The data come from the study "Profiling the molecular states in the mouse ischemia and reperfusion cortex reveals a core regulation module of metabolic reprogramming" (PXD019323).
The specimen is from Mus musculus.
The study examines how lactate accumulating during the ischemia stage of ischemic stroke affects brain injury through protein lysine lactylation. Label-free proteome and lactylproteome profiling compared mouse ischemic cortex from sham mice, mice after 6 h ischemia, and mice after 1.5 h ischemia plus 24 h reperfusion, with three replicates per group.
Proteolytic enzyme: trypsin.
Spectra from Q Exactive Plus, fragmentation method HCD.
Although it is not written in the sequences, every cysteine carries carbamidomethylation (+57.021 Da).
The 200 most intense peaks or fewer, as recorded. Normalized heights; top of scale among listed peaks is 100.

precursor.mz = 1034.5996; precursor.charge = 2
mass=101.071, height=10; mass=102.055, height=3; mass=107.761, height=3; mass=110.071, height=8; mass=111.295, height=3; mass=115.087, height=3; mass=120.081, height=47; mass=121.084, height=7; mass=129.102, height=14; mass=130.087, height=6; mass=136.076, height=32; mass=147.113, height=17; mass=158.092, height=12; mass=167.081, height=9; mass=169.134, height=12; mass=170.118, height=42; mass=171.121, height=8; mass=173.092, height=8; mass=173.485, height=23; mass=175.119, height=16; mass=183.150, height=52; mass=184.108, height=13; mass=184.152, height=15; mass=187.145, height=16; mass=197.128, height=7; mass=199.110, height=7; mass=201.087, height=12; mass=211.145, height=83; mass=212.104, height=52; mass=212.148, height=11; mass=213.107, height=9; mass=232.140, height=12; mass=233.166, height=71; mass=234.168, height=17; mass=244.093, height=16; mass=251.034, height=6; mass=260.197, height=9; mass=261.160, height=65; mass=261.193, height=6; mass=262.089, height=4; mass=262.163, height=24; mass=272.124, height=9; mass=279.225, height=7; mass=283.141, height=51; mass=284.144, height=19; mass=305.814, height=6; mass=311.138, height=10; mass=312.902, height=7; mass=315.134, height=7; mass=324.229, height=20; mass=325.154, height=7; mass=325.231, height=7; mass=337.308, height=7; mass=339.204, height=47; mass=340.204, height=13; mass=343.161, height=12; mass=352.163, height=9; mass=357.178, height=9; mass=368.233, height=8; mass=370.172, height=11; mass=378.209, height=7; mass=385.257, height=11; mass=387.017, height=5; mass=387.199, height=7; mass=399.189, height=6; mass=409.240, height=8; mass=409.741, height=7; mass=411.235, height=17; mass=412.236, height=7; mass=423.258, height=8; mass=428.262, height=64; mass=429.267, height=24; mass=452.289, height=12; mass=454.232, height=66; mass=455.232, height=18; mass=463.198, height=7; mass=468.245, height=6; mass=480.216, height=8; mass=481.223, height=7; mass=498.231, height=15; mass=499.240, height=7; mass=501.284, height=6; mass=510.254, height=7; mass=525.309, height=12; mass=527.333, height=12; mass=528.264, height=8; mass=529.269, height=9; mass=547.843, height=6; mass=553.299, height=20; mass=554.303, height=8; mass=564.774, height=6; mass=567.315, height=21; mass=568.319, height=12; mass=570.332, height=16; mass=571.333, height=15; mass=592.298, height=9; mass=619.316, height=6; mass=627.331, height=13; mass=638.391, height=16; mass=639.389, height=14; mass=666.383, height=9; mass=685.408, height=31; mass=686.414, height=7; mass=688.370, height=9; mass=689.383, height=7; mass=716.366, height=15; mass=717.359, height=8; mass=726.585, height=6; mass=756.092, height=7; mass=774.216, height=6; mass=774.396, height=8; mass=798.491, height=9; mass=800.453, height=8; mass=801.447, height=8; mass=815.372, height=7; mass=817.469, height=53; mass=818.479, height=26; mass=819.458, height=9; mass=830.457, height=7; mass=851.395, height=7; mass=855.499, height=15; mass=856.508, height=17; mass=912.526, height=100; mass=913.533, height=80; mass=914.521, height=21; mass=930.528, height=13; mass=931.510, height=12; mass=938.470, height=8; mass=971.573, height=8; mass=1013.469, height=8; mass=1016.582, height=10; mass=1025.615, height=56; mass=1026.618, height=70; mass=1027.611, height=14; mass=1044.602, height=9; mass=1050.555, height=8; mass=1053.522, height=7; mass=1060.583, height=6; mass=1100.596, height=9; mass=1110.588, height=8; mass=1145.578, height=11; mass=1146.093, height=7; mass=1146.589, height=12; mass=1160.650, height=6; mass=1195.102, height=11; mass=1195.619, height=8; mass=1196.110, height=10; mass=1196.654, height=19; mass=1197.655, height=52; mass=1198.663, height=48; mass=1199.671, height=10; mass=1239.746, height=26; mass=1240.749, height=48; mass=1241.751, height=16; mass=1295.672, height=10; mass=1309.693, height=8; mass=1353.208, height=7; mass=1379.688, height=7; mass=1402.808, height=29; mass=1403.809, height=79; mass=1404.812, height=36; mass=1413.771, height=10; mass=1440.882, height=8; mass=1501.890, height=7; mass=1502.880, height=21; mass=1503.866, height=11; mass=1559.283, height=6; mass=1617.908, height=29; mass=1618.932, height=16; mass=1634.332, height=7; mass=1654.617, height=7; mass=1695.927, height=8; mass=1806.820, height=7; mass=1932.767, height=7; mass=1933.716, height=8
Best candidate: LPLQDVYK(hib)IGGIGTVPVGR
Chance of being right: 0.90
PTMs: hydroxyisobutyrylation on K8
Chemical formula: C95H158N24O27
Theoretical neutral mass: 2067.1728 Da
Precursor mass error: +5.7 ppm
Backbone bonds with an ion: 15 of 18
Order not fixed by the main ion series: L1-P2, G13-T14, P16-V17
Ion assignments: 175.119 y_1 | 232.140 y_2 | 428.262 y_4 | 527.333 y_5 | 685.408 y_7 | 798.491 y_8 | 855.499 y_9 | 912.526 y_10 | 1025.615 y_11 | 1239.746 y_12 | 1402.808 y_13 | 1501.890 y_14 | 211.145 b_2 | 324.229 b_3 | 452.289 b_4 | 567.315 b_5 | 666.383 b_6 | 158.092 y_1-17 | 411.235 y_4-17 | 1196.654 b_10-17 | 183.150 a_2 | 638.391 a_6 | 339.204 int(PLQ) | 343.161 int(QDV) | 357.178 int(LQD) | 454.232 int(PLQD) | 553.299 int(PLQDV) | 592.298 int(DVYK(hib)) | 716.366 int(PLQDVY) | 101.071 immonium Q | 136.076 immonium Y | 184.152 a_2 isotope | 212.148 b_2 isotope | 325.231 b_3 isotope | 340.204 int(PLQ) isotope | 412.236 y_4-17 isotope | 429.267 y_4 isotope | 455.232 int(PLQD) isotope | 554.303 int(PLQDV) isotope | 568.319 b_5 isotope | 639.389 a_6 isotope | 686.414 y_7 isotope | 913.533 y_10 isotope | 1026.618 y_11 isotope